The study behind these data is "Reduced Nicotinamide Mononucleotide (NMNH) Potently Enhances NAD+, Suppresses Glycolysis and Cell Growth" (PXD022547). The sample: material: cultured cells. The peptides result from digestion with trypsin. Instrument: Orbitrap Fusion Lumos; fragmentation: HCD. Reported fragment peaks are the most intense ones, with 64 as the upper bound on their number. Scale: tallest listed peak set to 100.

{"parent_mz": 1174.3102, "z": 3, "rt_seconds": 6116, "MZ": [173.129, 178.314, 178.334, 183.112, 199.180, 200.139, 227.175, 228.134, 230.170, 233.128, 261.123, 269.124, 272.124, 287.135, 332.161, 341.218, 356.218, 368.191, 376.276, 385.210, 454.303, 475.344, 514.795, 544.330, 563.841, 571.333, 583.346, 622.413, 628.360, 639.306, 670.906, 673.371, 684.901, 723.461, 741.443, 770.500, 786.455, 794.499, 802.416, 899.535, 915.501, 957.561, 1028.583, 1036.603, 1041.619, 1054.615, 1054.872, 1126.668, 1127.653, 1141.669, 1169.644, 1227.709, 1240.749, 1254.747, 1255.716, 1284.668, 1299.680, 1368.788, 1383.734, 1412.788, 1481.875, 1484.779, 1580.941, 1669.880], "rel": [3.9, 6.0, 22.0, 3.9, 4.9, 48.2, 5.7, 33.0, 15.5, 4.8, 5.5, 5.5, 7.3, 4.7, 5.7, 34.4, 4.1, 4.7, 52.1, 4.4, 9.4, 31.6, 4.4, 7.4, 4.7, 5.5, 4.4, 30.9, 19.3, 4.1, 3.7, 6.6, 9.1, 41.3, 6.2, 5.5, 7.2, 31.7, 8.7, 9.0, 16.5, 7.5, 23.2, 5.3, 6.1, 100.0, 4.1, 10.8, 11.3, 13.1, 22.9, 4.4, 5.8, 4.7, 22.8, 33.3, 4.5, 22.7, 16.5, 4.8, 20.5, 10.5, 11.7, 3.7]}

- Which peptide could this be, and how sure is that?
  NIILEEGK[TMT6plex]EILVGDVGQTVDDPYATFVK[TMT6plex]
Assignment confidence: 0.99

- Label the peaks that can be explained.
  y1 = 376.28, y2 = 475.34, y3 = 622.41, y4 = 723.46, y5 = 794.50, y6 = 957.56, y7 = 1054.62, y8 = 1169.64, y9 = 1284.67, y10 = 1383.73, y11 = 1484.78, b2 = 228.13, b3 = 341.22, b4 = 454.30, b5 = 583.35, b8 = 1126.67, b8++ = 563.84, b9 = 1255.72, b9++ = 628.36, b10 = 1368.79, b10++ = 684.90, b11 = 1481.88, b11++ = 741.44, b12 = 1580.94, y7-H2O = 1036.60, a2 = 200.14, a9 = 1227.71, internal II-CO = 199.18, internal II = 227.18, internal PY-CO = 233.13, internal PY = 261.12, internal GQT-H2O = 269.12, internal VGD = 272.12, internal GQT = 287.14, internal PYA = 332.16, internal ILE = 356.22, internal LVGD = 385.21, internal EGK[TMT6plex] = 544.33, internal EEGK[TMT6plex] = 673.37, whole tag = 230.17

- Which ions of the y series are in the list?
  y1, y2, y3, y4, y5, y6, y7, y8, y9, y10 and y11.

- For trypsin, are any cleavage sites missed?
  The peptide has 1, after K8.